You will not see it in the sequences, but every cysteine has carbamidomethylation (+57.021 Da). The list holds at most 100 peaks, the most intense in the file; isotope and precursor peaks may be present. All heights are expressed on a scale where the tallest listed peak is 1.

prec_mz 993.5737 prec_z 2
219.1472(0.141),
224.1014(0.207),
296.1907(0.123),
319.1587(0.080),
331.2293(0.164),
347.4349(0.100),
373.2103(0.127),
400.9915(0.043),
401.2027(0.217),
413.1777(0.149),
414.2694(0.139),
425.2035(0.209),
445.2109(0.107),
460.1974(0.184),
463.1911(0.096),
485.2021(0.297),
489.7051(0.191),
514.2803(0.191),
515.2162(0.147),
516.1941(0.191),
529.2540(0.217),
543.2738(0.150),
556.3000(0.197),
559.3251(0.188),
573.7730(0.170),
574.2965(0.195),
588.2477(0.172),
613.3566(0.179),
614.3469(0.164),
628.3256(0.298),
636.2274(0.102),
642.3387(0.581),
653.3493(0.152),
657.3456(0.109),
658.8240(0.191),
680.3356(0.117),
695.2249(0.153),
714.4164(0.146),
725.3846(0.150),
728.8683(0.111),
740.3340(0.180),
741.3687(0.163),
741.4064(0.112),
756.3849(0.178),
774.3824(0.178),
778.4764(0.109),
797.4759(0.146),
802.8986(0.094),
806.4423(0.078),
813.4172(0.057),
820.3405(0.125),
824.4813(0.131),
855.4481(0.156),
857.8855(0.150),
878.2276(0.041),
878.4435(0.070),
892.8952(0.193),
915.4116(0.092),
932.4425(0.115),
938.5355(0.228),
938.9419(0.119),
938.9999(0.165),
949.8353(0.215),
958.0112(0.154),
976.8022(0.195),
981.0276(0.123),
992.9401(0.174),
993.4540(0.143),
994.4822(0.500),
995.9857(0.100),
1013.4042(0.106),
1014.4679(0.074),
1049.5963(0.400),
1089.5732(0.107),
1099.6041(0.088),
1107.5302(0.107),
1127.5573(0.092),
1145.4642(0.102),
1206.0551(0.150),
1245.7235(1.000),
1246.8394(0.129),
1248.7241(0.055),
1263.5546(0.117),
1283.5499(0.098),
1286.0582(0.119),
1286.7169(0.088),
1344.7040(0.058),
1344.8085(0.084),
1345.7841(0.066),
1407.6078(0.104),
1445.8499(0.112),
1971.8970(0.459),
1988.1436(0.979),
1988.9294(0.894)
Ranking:
1. LQSDVVVPVPQSHQVLIK, probability 60%
What each peak is: 824.4813 y7, 1049.5963 y9, 1245.7235 y11, 543.2738 b5, 642.3387 b6, 741.4064 b7, 855.4481 b16-NH3²⁺, 614.3469 a6

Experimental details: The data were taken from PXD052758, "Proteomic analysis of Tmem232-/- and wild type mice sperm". The sample derives from Mus musculus. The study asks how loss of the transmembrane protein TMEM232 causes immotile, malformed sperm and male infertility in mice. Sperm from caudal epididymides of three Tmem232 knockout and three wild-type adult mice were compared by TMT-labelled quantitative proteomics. Experimental condition: material: sperm from caudal epididymis; time: 8 weeks old; multiplexed genotypes: Tmem232 knockout and wild type. Digestion of the proteins employed trypsin. The measurements were made on timsTOF Pro. Note that fragments of known charge are reported as if singly charged.